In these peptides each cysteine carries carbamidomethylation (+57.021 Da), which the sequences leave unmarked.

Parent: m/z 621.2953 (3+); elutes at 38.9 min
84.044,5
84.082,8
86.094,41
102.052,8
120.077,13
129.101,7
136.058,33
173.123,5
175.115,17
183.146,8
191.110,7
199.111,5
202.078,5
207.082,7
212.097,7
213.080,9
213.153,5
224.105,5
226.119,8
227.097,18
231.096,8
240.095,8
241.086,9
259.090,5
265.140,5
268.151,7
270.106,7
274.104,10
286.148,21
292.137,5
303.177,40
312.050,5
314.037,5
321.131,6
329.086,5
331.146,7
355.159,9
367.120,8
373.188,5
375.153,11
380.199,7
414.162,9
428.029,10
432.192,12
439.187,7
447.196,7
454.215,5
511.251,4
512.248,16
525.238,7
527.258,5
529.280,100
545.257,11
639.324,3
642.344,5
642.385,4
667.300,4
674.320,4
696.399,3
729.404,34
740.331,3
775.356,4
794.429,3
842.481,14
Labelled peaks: 175.115 -> y1 +R, 303.177 -> y2 +Q, 529.280 -> y4 +PE, 265.140 -> y4++, 642.344 -> y5 +I, 729.404 -> y6 +S, 842.481 -> y7 +L, 274.104 -> b3 +SGE, 375.153 -> b4 +T, 545.257 -> b6 +GI, 674.320 -> b7 +E, 286.148 -> y2-NH3, 511.251 -> y4-H2O, 512.248 -> y4-NH3, 414.162 -> b5-H2O, 527.258 -> b6-H2O, 231.096 -> int ET, 241.086 -> int EE-H2O, 259.090 -> int EE, 331.146 -> int GCL, 355.159 -> int PEQ, 84.044 -> immonium E-H2O, 86.094 -> immonium L/I
Suggested sequence: SGETGIEEGCLSIPEQR
Posterior probability: 0.99
Mods: only the fixed ones | Calculated monoisotopic mass: 1860.8524 Da | Mass error: +6.3 ppm | Backbone bonds with an ion: 10 of 16

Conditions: Phosphoproteomic-style LC-MS/MS runs of what is probably Klebsiella pneumoniae, with peptides enriched by hydroxy acid-modified metal oxide chromatography (HAMMOC). Runs include enriched samples, a precipitate fraction and a magA-labelled sample set, each in duplicate. Proteins were proteolysed with trypsin.